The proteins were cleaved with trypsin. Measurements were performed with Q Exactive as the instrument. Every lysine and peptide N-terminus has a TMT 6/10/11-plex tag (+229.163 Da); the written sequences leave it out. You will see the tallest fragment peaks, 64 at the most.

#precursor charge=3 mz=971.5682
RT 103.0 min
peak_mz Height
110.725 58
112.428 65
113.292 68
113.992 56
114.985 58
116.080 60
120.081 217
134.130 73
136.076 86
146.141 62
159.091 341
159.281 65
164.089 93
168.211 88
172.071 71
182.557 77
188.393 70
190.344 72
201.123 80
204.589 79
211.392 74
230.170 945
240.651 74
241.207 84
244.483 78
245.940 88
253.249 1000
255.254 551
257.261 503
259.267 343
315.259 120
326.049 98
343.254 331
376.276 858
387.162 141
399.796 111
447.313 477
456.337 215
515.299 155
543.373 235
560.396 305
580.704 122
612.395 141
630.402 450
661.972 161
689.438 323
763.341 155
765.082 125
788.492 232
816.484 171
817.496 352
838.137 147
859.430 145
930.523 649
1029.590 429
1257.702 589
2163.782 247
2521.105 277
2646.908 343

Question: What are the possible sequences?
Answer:
1) LLSSWNVLDIGTGNGLLLQELAK, high, 99%

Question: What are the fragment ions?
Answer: 230.170 [intact tag], 376.276 [y(1)], 930.523 [b(6)], 1257.702 [b(9)], 447.313 [y(2)], 630.402 [b(4)], 1029.590 [b(7)], 817.496 [y(5)], 159.091 [imm W], 343.254 [b(1)], 689.438 [y(4)], 560.396 [y(3)], 543.373 [b(3)], 456.337 [b(2)], 816.484 [b(5)], 612.395 [b(4)-H2O], 315.259 [a(1)], 201.123 [internal LS], 172.071 [internal GN]

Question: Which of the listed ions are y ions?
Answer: y1, y2, y3, y4 and y5.

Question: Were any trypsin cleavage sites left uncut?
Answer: There are none.

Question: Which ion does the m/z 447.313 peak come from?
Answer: m/z 447.313: y(2), the last 2 residues (AK), charge 1+.

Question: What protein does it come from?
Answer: Protein-lysine N-methyltransferase KIW84_033213 (KIW84_033213, A0A9D4XWA2, Pisum sativum), residues 160 to 182.